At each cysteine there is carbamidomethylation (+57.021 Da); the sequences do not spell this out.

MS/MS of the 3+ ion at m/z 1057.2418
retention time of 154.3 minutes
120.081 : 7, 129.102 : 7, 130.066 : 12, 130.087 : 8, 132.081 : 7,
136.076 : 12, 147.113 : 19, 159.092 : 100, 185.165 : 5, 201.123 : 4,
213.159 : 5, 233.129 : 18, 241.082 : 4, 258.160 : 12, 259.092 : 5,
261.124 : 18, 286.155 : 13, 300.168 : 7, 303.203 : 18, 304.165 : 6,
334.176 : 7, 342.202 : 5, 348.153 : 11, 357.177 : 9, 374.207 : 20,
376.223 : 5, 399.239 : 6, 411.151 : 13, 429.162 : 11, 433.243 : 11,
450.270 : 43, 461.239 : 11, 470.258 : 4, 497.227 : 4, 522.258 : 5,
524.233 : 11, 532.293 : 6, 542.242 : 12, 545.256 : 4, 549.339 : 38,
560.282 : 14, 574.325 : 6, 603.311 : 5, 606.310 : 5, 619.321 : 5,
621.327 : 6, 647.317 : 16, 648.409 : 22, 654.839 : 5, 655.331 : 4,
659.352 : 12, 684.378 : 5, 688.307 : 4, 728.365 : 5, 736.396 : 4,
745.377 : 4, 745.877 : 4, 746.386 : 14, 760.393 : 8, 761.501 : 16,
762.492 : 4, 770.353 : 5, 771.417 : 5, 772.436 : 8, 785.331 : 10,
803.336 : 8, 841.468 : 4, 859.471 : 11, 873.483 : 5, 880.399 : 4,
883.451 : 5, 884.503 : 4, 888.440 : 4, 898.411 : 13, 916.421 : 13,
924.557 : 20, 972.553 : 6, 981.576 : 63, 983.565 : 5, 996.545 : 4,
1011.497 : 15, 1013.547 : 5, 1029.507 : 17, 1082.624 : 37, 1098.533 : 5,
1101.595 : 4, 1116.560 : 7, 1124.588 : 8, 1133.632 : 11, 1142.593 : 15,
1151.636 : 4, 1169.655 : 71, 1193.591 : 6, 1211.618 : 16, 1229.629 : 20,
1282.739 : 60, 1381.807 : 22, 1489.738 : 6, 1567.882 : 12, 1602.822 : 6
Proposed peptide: EESTLQDLLLSPYLWVLSTGYLVVFGVK
Confidence in the match: very strong
Mods: none
Elemental formula: C151H233N31O43
Calculated monoisotopic mass: 3168.6999 Da
Cleavages seen: 20 of 27
Peaks accounted for:
- 147.113: y1 +K
- 303.203: y3 +GV
- 450.270: y4 +F
- 549.339: y5 +V
- 648.409: y6 +V
- 924.557: y8 +YL
- 981.576: y9 +G
- 1082.624: y10 +T
- 1169.655: y11 +S
- 1282.739: y12 +L
- 1381.807: y13 +V
- 1567.882: y14 +W
- 259.092: b2 +EE
- 688.307: b6
- 803.336: b7 +D
- 916.421: b8 +L
- 1029.507: b9 +L
- 1142.593: b10 +L
- 1229.629: b11 +S
- 1489.738: b13 +PY
- 1602.822: b14 +L
- 129.102: y1-H2O
- 130.087: y1-NH3
- 433.243: y4-NH3
- 1151.636: y11-H2O
- 241.082: b2-H2O
- 429.162: b4-H2O
- 542.242: b5-H2O
- 785.331: b7-H2O
- 898.411: b8-H2O
- 1011.497: b9-H2O
- 1124.588: b10-H2O
- 1211.618: b11-H2O
- 185.165: internal VL-CO
- 201.123: internal LS
- 213.159: internal VL
- 233.129: internal PY-CO
- 258.160: internal WV-CO
- 261.124: internal PY
- 286.155: internal WV
- 300.168: internal LW
- 304.165: internal VFG
- 334.176: internal GYL
- 342.202: internal DLL
- 348.153: internal SPY
- 357.177: internal LQD
- 374.207: internal PYL
- 376.223: internal YLV
- 399.239: internal LWV
- 461.239: internal LSPY
- 470.258: internal LQDL
- 560.282: internal PYLW
- 659.352: internal PYLWV
- 772.436: internal PYLWVL
- 120.081: immonium F
- 136.076: immonium Y
- 159.092: immonium W

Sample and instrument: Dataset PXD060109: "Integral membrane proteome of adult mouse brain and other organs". Species of origin: Mus musculus. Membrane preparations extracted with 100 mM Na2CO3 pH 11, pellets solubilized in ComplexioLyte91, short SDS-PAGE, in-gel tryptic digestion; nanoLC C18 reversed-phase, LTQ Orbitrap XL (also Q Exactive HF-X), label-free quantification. Recorded for this sample: genotype: wild type; material: kidney; extract: integral membrane fraction (carbonate-extracted); time: adult. Digest: trypsin.